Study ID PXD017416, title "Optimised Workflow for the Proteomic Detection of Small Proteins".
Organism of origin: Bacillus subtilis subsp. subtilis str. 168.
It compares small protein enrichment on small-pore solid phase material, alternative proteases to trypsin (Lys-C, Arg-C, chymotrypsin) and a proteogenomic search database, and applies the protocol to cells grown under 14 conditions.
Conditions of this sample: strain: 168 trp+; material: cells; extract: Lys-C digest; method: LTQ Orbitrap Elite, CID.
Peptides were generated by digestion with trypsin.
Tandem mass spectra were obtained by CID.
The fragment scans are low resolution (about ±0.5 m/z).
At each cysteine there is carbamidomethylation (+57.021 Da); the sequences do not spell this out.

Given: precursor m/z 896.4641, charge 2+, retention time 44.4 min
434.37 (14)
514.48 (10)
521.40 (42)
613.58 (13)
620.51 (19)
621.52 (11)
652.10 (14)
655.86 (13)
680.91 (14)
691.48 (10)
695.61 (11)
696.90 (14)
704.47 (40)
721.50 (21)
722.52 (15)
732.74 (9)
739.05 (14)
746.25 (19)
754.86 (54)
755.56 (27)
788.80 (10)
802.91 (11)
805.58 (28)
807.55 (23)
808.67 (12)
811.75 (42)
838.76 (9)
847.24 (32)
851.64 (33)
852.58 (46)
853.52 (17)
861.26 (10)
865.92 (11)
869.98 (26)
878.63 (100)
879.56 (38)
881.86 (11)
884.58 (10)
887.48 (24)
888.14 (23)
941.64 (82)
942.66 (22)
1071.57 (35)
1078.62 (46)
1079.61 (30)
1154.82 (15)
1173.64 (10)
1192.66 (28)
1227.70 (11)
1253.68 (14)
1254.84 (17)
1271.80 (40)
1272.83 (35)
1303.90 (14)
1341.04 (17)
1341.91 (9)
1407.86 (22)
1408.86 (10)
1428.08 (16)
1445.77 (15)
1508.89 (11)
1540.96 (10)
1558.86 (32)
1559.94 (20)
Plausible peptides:
- VALTSQNHGYTVSSISK | 0.99
Chemical formula: C77H126N22O27 | Theoretical neutral mass: 1790.9163 Da | Explained intensity: 54% | Bond coverage: 14 of 16 | Observed mass: 1790.914 Da | Order taken from the database: S5-Q6, S16-K17
Fragment annotation: 941.64 -> y9+ | 754.86 -> y14++ | 1078.62 -> y10+ | 521.40 -> y5+ | 811.75 -> y15++ | 1271.80 -> b12+ | 704.47 -> y13++ or y7-NH3+ | 1272.83 -> b12+ M+1 | 1071.57 -> b10+ | 851.64 -> b8+ | 1558.86 -> b15+ | 847.24 -> y16++ | 1079.61 -> y10+ M+1 | 1192.66 -> y11+ | 887.48 -> p-H2O++ | 942.66 -> y9+ M+1 | 1407.86 -> y13+ | 721.50 -> y7+ | 1559.94 -> b15+ M+1 | 620.51 -> y6+ | 1445.77 -> b14+ | 1253.68 -> b12-H2O+ | 434.37 -> y4+ | 1508.89 -> y14+ | 1540.96 -> b15-H2O+ | 1408.86 -> y13+ M+1 | 884.58 -> y8+